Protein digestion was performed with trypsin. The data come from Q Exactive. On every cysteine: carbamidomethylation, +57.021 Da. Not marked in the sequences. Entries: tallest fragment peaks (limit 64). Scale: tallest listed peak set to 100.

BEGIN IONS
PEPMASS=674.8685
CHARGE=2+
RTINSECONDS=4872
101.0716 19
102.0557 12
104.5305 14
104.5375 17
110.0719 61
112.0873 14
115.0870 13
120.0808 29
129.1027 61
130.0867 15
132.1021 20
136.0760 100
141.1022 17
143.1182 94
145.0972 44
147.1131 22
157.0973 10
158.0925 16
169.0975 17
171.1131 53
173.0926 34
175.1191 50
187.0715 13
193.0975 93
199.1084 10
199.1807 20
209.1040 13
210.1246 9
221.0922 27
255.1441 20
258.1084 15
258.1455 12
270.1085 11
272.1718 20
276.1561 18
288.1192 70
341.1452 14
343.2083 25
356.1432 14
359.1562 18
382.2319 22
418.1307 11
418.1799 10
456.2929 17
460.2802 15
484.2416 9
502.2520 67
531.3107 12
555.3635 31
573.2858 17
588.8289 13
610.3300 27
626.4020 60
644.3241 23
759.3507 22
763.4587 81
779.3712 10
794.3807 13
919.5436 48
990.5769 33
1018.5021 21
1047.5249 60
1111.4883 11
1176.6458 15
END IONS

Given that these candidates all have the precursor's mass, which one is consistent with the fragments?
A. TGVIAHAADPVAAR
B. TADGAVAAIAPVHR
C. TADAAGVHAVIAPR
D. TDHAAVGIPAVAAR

C, sequence TADAAGVHAVIAPR. Matched b and y ions per candidate: 2 for A, 8 for B, 18 for C and 1 for D.

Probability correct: 99%
Labelled peaks: 175.1191 -> y1 | 272.1718 -> y2 | 343.2083 -> y3 | 456.2929 -> y4 | 555.3635 -> y5 | 626.4020 -> y6 | 763.4587 -> y7 | 382.2319 -> y7^2 | 919.5436 -> y9 | 460.2802 -> y9^2 | 990.5769 -> y10 | 531.3107 -> y11^2 | 1176.6458 -> y12 | 588.8289 -> y12^2 | 173.0926 -> b2 | 288.1192 -> b3 | 359.1562 -> b4 | 794.3807 -> b9 | 158.0925 -> y1-NH3 | 255.1441 -> y2-NH3 | 270.1085 -> b3-H2O | 341.1452 -> b4-H2O | 145.0972 -> a2 | 129.1027 -> internal-GV-CO | 141.1022 -> internal-AP-CO | 143.1182 -> internal-AV-CO | 157.0973 -> internal-GV | 169.0975 -> internal-AP | 171.1131 -> internal-AV | 187.0715 -> internal-AD | 209.1040 -> internal-HA | 258.1084 -> internal-ADA | 110.0719 -> H immonium | 112.0873 -> R-NH3 immonium